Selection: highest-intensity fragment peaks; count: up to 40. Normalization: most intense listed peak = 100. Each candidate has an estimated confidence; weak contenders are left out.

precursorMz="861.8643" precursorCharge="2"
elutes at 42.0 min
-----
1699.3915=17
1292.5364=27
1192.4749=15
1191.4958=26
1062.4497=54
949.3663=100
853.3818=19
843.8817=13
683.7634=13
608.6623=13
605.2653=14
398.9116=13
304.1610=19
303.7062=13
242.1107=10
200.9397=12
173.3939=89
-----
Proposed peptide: STAGNTQ[Deamidated]LGGDDWDQ[Deamidated]R
Reliability: 90%
Mods: deamidation on Q7 and deamidation on Q15
Precursor error: +0.7 ppm
Explained intensity: 54%
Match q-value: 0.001
Taxon: Ferrimicrobium acidiphilum
Order not shown by the fragments: S1-N5, G9-D12, W13-D14, Q15-R16
Identified fragments: y2 = 304.1610, y4 = 605.2653, y8 = 949.3663, y9 = 1062.4497, y10 = 1191.4958, y11 = 1292.5364, b3-18 = 242.1107

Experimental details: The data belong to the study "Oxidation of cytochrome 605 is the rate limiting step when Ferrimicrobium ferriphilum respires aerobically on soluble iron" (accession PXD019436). Organism(s): Ferrimicrobium acidiphilum DSM 19497. Sample details: run type: fraction series; strain: DSM 19497; material: cells; fraction: basic reverse phase fraction 12. Protein cleavage by trypsin. Instrument: Orbitrap Fusion, HCD.